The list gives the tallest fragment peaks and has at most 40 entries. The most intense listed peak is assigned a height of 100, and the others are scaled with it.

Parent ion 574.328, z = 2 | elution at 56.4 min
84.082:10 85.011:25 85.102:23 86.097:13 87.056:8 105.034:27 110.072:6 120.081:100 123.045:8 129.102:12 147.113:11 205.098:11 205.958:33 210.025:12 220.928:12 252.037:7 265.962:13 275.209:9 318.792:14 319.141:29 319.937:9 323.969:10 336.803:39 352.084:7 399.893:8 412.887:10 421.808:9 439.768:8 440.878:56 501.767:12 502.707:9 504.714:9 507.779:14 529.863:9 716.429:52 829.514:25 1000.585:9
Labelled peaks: y1 +K (147.11), y2 +K (275.21), y6 (716.43), y7 +I (829.51), y9 +GN (1000.59), b2 +FG (205.10), b3 +N (319.14), y1-H2O (129.10), immonium K-NH3 (84.08), immonium L/I (86.10), immonium N (87.06), immonium F (120.08)
Likeliest peptide: FGNINVVEKK [99%]
Formula: C52H86N14O15 | Calculated mass: 1146.6397 Da | Protein: Uncharacterized protein (Tc00.1047053508409.320, Q4DWR5) | Order not shown by the fragments: N5-E8

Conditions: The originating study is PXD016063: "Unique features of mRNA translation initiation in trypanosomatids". Species listed for the study: Leishmania tarentolae and Trypanosoma cruzi strain CL Brener. Digestion: trypsin. Tandem mass spectra were obtained on Q Exactive.